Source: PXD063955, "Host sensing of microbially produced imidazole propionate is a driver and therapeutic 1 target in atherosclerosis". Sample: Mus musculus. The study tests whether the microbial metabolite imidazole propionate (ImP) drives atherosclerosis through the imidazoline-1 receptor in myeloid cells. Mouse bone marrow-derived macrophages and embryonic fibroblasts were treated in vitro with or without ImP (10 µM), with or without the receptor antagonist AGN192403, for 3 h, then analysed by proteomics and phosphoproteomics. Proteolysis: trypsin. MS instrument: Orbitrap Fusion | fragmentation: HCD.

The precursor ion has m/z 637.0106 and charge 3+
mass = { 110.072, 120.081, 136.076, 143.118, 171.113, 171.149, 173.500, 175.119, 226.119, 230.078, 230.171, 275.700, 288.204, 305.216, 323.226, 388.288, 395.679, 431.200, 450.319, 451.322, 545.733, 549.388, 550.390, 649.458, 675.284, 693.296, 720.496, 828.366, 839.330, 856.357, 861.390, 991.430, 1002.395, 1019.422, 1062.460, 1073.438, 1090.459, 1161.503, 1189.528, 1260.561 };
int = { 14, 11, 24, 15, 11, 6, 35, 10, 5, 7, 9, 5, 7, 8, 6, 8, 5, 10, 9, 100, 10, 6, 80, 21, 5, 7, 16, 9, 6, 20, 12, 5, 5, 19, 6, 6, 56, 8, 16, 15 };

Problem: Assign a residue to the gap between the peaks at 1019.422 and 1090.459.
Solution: The spacing comes out at 71.037. That corresponds to alanine (A), residue mass 71.037.

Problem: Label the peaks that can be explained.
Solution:
451.32: y1
550.39: y2
275.70: y2 2+
649.46: y3
720.50: y4
230.08: b2
693.30: b6
856.36: b7
1019.42: b8
1090.46: b9
545.73: b9 2+
1189.53: b10
1260.56: b11
675.28: b6-H2O
839.33: b7-NH3
1002.40: b8-NH3
1073.44: b9-NH3
828.37: a7
991.43: a8
1062.46: a9
143.12: int(AV-CO)
171.11: int(AV)
226.12: int(PQ)
110.07: H immonium
136.08: Y immonium
305.22: tag ion

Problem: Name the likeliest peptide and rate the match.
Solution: DNPQTHYYAVAVVK(tmtpro), 0.99

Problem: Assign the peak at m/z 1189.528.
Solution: The annotation at m/z 1189.528 is b10, which stands for the first 10 residues (DNPQTHYYAV), charge 1+.

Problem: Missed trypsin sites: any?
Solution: Zero missed sites.